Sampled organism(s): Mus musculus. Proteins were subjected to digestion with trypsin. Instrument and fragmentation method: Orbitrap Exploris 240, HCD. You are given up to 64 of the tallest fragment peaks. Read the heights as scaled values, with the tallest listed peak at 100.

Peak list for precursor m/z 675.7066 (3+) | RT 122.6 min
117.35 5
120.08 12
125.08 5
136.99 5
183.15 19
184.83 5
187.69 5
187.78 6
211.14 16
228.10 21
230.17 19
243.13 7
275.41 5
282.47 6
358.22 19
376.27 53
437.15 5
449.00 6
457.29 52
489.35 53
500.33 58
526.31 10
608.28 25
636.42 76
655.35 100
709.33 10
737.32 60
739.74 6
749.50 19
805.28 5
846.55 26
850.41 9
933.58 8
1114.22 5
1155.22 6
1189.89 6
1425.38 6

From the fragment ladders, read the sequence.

The neutral mass calculated from the precursor m/z 675.7066 and charge 3+ is 2024.098 Da.

From a start of water plus a proton (19.018), the y ions read from the C-terminal end:
y1 376.27: +357.25 = K(+229.16)
y2 489.35: +113.08 = L/I
y3 636.42: +147.07 = F
y4 749.50: +113.08 = L/I
y5 846.55: +97.05 = P
y6 933.58: +87.03 = S
Step from the last y ion to MH+: 1091.53 = a stretch that the mass alone does not identify

In the b series, reading runs from the N-terminus and begins at a proton (1.007):
b1 358.22: +357.21 = Q with the terminal +229.16
b2 457.29: +99.07 = V
b3 608.28: +150.99 = C(+47.98)
b4 737.32: +129.04 = E
b5 850.41: +113.09 = L/I

From b 850.41, y 933.58 and the neutral mass: 242.12 = a gap (could be E + L/I, in either order)

Partial sequence: [TMT6plex]-QVC[Trioxidation]EL(242.12 Da)SPLFLK[TMT6plex]. L is written for L/I.

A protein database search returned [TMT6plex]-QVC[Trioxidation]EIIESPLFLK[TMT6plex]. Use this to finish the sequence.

IE weighs 242.127, for the gap of 242.12.
Its calculated mass is 2024.127 Da, and the precursor gives 2024.098.

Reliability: 90%
Fragment annotation:
376.27 y1
489.35 y2
636.42 y3
749.50 y4
846.55 y5
933.58 y6
358.22 b1
457.29 b2
608.28 b3
737.32 b4
850.41 b5
709.33 a4
183.15 PL-CO internal
211.14 PL internal
243.13 EI internal
120.08 immonium F
230.17 intact tag